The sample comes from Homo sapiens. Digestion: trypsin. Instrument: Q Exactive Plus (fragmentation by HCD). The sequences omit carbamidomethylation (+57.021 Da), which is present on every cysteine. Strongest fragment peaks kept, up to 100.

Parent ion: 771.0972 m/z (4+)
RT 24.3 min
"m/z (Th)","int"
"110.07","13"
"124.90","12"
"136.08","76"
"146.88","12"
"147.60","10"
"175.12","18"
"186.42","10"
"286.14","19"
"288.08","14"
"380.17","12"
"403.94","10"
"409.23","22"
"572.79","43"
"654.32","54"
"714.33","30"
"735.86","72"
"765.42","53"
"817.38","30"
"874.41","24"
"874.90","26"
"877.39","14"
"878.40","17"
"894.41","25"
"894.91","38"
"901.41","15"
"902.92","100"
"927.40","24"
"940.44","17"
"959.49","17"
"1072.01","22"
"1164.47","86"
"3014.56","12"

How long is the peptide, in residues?
Length: 25 residues.

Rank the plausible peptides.
#1 KVCYYYDGDIGNYYYGQGHPMKPHR, probability 99%

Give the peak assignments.
y(15) 2+ 902.92
b(9) 1164.47
imm. Y 136.08
y(12) 2+ 735.86
y(11) 2+ 654.32
y(6) 765.42
y(10) 2+ 572.79
y(15)-NH3 2+ 13C 894.91
y(13) 2+ 817.38
b(5) 714.33
y(15)-NH3 2+ 894.41
y(14) 2+ 874.41
y(3) 409.23
int GDI 286.14
y(1) 175.12
y(8) 959.49
int DGD 288.08
b(6) 877.39
imm. H 110.07
int GQGH 380.17

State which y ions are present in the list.
y1, y3, y6, y8, y10, y11, y12, y13, y14 and y15.